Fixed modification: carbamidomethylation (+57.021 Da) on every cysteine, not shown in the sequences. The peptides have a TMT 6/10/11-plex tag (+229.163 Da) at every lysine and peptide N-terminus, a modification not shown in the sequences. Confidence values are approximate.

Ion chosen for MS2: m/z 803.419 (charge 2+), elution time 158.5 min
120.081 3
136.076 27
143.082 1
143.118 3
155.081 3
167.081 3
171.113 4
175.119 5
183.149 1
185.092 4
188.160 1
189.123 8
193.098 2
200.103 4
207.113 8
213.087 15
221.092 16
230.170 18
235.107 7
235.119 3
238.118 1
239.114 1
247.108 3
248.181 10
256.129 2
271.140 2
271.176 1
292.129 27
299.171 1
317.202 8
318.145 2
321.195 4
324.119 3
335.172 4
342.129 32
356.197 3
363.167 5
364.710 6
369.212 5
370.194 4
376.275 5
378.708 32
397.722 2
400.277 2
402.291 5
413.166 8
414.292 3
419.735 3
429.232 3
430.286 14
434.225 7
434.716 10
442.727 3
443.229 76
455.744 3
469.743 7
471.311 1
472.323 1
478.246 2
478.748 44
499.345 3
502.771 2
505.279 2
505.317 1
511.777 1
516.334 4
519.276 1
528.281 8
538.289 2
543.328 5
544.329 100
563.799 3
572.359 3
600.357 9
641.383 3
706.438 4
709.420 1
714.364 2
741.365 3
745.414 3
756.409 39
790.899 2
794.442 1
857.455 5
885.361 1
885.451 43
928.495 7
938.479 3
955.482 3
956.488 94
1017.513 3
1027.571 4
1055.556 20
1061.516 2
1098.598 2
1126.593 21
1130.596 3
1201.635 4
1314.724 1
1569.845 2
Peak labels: {"y2 +AV": 189.123, "b1 +S": 317.202, "b2 +I": 430.286, "b3 +N": 544.329, "b4 +P": 641.383, "b5 +D": 756.409, "b6 +E": 885.451, "b7 +A": 956.488, "b8 +V": 1055.556, "b9 +A": 1126.593, "y2-H2O": 171.113, "y4-H2O": 299.171, "b7-H2O": 938.479, "a2": 402.291, "a3": 516.334, "a6": 857.455, "a7": 928.495, "a9": 1098.598, "internal-AA": 143.082, "internal-PD-CO": 185.092, "internal-YG-CO": 193.098, "internal-GAA": 200.103, "internal-AY-CO": 207.113, "internal-PD": 213.087, "internal-YG": 221.092, "internal-AY": 235.107, "internal-AYG": 292.129, "internal-PDE-H2O": 324.119, "internal-PDE": 342.129, "internal-AYGA": 363.167, "internal-PDEA": 413.166, "immonium Y": 136.076, "intact tag": 230.170}
Best candidate: SINPDEAVAYGAAV
Match confidence: 99%
Elemental formula: C68[13C]4H113N16[15N]O24
Matched intensity: 61%
Cleavages seen: 10 of 13
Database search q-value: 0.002

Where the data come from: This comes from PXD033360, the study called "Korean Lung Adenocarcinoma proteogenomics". Biological source: Homo sapiens. Recorded for this sample: material: lung tissue; clinical group: never-smoker lung adenocarcinoma without EGFR or ALK alteration; extract: tryptic peptides, high-pH reversed-phase fraction, global proteome; fraction: 23. The protease here was trypsin. Precursors were fragmented using HCD; instrument: Q Exactive.